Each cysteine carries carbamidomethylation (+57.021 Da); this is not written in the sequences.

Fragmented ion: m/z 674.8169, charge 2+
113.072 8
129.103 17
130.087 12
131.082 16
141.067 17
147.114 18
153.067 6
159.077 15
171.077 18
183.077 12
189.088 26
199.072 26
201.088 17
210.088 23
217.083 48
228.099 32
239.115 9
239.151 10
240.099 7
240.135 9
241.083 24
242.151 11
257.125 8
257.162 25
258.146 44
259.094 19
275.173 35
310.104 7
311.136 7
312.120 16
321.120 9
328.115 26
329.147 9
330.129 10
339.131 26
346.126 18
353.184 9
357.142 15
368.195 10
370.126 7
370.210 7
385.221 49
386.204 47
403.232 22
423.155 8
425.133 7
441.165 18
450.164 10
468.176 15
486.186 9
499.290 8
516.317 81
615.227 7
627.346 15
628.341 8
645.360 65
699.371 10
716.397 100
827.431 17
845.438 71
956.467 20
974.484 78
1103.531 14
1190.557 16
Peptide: GTSEEEAELQQK
Estimated probability: 0.99
Other candidates: -
Modifications: none | Molecular formula: C54H89N15O25 | Explained intensity: 84% | Bond coverage: 10 of 11 | Protein: EF-hand and coiled-coil domain-containing protein 1 (EFCC1, Q9HA90) | Position in protein: 478-489 | Organism: Homo sapiens
Annotated peaks: 716.397 is y6 | 516.317 is y4 | 974.484 is y8 | 845.438 is y7 | 645.360 is y5 | 385.221 is y3-H2O | 217.083 is int(SE) | 386.204 is y3-NH3 | 258.146 is y2-NH3 | 275.173 is y2 | 228.099 is b3-H2O | 199.072 is int(SE-H2O) | 189.088 is int(TS) | 328.115 is int(SEE-H2O) | 257.162 is y2-H2O | 241.083 is int(EE-H2O) | 403.232 is y3 | 956.467 is y8-H2O | 259.094 is int(EE) | 171.077 is int(TS-H2O) | 147.114 is y1 | 346.126 is int(SEE) | 827.431 is y7-H2O | 129.103 is y1-H2O | 201.088 is int(EA) | 141.067 is b2-H2O | 312.120 is int(EEA-H2O) | 131.082 is a2 | 1190.557 is y10 | 159.077 is b2 | 627.346 is y5-H2O | 357.142 is b4-H2O | 1103.531 is y9 | 130.087 is y1-NH3 | 183.077 is int(EA-H2O) | 242.151 is int(LQ) | 699.371 is y6-NH3 | 330.129 is int(EEA) | 486.186 is b5-H2O | 499.290 is y4-NH3 | 257.125 is int(QQ) | 370.210 is int(LQQ) | 615.227 is b6-H2O

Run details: Sample: Homo sapiens. Fragmented by HCD.